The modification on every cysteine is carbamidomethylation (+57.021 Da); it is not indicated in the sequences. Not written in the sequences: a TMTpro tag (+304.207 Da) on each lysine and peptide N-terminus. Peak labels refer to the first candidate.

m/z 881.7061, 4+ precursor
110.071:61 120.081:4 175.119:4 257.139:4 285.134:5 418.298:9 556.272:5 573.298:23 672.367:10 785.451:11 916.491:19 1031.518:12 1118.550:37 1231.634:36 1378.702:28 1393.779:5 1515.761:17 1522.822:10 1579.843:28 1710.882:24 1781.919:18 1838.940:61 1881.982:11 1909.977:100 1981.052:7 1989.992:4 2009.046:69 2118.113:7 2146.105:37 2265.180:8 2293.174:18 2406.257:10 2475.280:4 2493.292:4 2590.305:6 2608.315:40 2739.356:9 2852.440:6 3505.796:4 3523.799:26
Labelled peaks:
175.119 → y1
573.298 → y5
672.367 → y6
785.451 → y7
916.491 → y8
1031.518 → y9
1118.550 → y10
1231.634 → y11
1378.702 → y12
1515.761 → y13
418.298 → b1
1393.779 → b9
1522.822 → b10
1579.843 → b11
1710.882 → b12
1781.919 → b13
1838.940 → b14
1909.977 → b15
2009.046 → b16
2146.105 → b17
2293.174 → b18
2406.257 → b19
2493.292 → b20
2608.315 → b21
2739.356 → b22
2852.440 → b23
556.272 → y5-NH3
2475.280 → b20-H2O
2590.305 → b21-H2O
1881.982 → a15
1981.052 → a16
2118.113 → a17
2265.180 → a18
3523.799 → prec
257.139 → int(HF-CO)
285.134 → int(HF)
110.071 → H immonium
120.081 → F immonium
Rank 1: IPDRPYSLFEGMAGAVHFLSDMLVPETAR
How sure: firm, 99%
Elemental formula: C153[13C]7H248N38[15N]2O45S2; Calculated mass: 3522.7964 Da; Bond coverage: 18 of 28; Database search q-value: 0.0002; Protein: LanC like glutathione S-transferase 2 (Lancl2, A0ABK0LJ32); Residues: 474-502

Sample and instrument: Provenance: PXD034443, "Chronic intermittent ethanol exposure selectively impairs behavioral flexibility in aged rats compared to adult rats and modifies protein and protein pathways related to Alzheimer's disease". The sample is from Rattus norvegicus. Experimental condition: material: hippocampus; time: young adult (8 weeks old at start); tmt mix: ethanol gavage and water gavage rats; fraction: 22. Proteins were proteolysed with trypsin. The instrument used was Q Exactive HF.